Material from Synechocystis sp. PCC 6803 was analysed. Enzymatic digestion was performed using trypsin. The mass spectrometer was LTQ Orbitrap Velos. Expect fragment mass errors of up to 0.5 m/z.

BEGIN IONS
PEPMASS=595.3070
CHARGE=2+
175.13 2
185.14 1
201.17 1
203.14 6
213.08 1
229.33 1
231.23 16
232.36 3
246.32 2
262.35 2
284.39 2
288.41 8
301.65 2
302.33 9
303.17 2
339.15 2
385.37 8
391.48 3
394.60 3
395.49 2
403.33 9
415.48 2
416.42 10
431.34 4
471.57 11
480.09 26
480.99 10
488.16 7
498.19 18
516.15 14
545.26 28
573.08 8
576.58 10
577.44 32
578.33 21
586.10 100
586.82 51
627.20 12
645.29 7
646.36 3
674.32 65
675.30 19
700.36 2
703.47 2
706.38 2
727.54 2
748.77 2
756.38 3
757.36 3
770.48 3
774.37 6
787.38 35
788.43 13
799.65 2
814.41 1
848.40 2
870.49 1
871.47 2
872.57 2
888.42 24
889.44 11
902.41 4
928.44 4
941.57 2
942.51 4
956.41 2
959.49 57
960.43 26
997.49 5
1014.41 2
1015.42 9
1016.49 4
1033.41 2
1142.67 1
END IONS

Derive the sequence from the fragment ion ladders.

The precursor's neutral mass is 1188.599 Da, given m/z 595.3070 and charge 2+.

y-ion series, C-terminus onward, starting at 19.018 (water plus a proton):
y1 175.13: +156.11 = R
y3 416.42: +241.29 = a mass that would fit K/Q + L/I
y4 545.26: +128.84 = E
y5 674.32: +129.06 = E
y6 787.38: +113.06 = L/I
y7 888.42: +101.04 = T
y8 959.49: +71.07 = A
The whole peptide (MH+) lies 230.12 above the last y ion, matching a mass that would fit D + D, or E + T, or M + V

From the N-terminus, the b series, with one proton (1.007) as its origin:
b2 231.23: +230.22 = a mass that would fit D + D, or E + T, or M + V
b4 403.33: +172.10 = a mass that would fit A + T, or D + G
b5 516.15: +112.82 = L/I
b6 645.29: +129.14 = E
b7 774.37: +129.08 = E
b8 902.41: +128.04 = K/Q
b9 1015.42: +113.01 = L/I
Final b -> MH+ less water: 156.18 = R

What the steps support is <gap 230.22>ATLEE(K/Q)LR; they leave the rest open. L stands for leucine or isoleucine, which have the same mass.

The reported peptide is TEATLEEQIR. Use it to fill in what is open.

230.22 = TE (calculated 230.090)
Peptide mass: 1188.599 Da (calculated).

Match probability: 99%
Assigned peaks:
y1+ 175.13
y3+ 416.42
y4+ 545.26
y5+ 674.32
y6+ 787.38
y7+ 888.42
y8+ 959.49
y8++ 480.09
b2+ 231.23
b4+ 403.33
b5+ 516.15
b6+ 645.29
b7+ 774.37
b8+ 902.41
b9+ 1015.42
y7-H2O+ 870.49
y8-H2O+ 941.57
y8-NH3+ 942.51
b2-H2O+ 213.08
b5-H2O+ 498.19
b6-H2O+ 627.20
b7-H2O+ 756.38
b9-H2O+ 997.49
a2+ 203.14
a5+ 488.16
precursor-H2O++ 586.10
b6+ M+1 646.36
y5+ M+1 675.30
y6+ M+1 788.43
y7+ M+1 889.44
y8+ M+1 960.43
b9+ M+1 1016.49